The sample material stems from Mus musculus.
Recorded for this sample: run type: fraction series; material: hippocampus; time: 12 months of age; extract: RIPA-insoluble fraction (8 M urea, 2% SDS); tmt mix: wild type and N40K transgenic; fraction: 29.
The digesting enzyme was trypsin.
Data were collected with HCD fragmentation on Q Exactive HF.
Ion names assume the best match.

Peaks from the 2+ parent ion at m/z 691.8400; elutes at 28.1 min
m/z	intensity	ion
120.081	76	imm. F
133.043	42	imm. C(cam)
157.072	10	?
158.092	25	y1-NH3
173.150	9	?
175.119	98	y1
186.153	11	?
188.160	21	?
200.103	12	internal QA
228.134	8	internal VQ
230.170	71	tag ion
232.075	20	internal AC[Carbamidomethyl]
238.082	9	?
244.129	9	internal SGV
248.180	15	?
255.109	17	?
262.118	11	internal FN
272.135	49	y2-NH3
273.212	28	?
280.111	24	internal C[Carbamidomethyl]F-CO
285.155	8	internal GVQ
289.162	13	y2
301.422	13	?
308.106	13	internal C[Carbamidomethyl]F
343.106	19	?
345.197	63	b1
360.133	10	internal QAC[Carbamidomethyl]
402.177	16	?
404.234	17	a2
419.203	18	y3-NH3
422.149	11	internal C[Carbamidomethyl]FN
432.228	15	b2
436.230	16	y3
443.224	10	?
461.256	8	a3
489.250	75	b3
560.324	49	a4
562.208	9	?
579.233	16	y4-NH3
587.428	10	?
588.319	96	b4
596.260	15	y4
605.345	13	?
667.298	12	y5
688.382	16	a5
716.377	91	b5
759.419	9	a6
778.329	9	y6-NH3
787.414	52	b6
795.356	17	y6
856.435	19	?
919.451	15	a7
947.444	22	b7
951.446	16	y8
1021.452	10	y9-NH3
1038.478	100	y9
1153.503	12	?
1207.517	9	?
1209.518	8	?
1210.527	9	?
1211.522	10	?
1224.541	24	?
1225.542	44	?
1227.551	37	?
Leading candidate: [TMT6plex]-DSGVQAC[Carbamidomethyl]FNR
Assignment confidence: 99%
Modified residues: a TMT 6/10/11-plex tag on the N-terminus and carbamidomethylation on C7; Formula: C54[13C]4H92N17[15N]O19S; Bond coverage: 9 of 9; From protein: Guanine nucleotide-binding protein G(i) subunit alpha-1 (Gnai1, B2RSH2); Protein positions: 133-142; Observed mass: 1381.665 Da; Stretches of unproven order: none